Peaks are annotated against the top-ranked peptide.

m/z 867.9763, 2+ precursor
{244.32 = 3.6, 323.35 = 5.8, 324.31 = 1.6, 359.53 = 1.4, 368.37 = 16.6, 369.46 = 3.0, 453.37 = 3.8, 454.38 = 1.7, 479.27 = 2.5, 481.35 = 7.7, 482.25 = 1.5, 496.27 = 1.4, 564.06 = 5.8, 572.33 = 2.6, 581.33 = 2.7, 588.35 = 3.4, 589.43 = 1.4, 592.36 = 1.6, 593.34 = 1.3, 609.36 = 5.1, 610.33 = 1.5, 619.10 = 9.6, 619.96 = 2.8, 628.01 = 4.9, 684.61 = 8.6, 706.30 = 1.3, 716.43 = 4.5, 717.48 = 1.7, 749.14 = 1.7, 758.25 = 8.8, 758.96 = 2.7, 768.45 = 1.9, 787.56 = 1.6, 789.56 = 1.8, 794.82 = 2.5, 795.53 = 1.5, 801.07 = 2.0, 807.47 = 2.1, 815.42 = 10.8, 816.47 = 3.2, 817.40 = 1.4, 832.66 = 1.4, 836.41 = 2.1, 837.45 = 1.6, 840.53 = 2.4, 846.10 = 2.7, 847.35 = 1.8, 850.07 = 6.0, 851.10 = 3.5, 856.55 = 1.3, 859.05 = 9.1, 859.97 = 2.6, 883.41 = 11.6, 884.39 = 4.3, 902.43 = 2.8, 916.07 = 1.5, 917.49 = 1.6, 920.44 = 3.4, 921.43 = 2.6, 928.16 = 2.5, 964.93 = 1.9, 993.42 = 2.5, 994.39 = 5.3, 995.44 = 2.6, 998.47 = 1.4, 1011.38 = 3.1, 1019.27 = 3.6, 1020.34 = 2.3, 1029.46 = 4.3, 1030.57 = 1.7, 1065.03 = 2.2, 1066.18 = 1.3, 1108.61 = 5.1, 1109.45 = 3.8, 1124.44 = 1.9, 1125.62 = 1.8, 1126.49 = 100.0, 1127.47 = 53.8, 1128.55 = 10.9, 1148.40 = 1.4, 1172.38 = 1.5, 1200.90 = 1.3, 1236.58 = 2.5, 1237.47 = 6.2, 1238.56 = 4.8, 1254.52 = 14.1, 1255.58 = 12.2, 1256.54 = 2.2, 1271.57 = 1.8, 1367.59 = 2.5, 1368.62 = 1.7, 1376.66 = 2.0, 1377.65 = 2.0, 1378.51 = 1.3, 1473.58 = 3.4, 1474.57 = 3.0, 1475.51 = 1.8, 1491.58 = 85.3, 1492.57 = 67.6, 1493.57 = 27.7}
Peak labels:
1126.49  y10+
1491.58  b13+
1492.57  b13+ M+1
1127.47  y10+ M+1
368.37  b3+
1254.52  y11+
1255.58  y11+ M+1
815.42  y7+
619.10  y11-H2O++
859.05  precursor-H2O++
758.25  y13++
684.61  y12++
481.35  b4+
609.36  b5+
1108.61  y10-H2O+
628.01  y11++
716.43  y6+
1029.46  y9+
1109.45  y10-H2O+ M+1
244.32  y2+
920.44  b8+
588.35  y5+
816.47  y7+ M+1
369.46  b3+ M+1
902.43  b8-H2O+
581.33  a5+
921.43  b8+ M+1
1236.58  y11-H2O+
807.47  b7+
1030.57  y9+ M+1
717.48  y6+ M+1
610.33  b5+ M+1
482.25  b4+ M+1
589.43  y5+ M+1
Top candidate: GYFIQPTIVQTKDPK
Chance of being right: 99%
Theoretical neutral mass: 1733.9352 Da
Explained intensity: 70%
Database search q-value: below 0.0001
Organism: Bemisia tabaci
Precursor neutral mass: 1733.938 Da
Order not fixed by the main ion series: G1-Y2, T11-D13, P14-K15

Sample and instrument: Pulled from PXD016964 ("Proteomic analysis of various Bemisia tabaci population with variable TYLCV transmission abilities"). The sample derives from Bemisia tabaci. Recorded for this sample: material: whole adult insects; medium: cotton seedlings. Proteins were subjected to digestion with trypsin. For these measurements the instrument was LTQ Orbitrap Velos. Fragment tolerance: 0.5 m/z.